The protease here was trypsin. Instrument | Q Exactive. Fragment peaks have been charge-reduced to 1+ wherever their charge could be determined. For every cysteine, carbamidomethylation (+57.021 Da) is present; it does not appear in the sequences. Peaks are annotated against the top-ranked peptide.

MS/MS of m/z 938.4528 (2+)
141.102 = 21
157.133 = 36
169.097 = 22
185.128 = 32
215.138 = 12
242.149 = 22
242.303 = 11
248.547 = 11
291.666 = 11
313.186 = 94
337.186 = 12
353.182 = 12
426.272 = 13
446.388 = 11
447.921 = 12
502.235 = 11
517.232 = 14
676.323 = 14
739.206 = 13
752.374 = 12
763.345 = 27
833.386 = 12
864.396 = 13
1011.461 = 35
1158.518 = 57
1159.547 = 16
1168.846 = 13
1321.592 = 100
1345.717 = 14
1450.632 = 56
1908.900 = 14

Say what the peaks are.
y7 763.345, y8 864.396, y9 1011.461, y10 1158.518, y11 1321.592, y12 1450.632, b2 185.128, b3 313.186, b4 426.272, a2 157.133, internal LQ 242.149

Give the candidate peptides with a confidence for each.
{"ALQLEYFFTSGEDEVK": "99%"}

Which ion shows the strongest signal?
That's y11 at m/z 1321.592, in other words the last 11 residues (YFFTSGEDEVK), charge 1+.

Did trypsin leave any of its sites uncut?
No missed sites.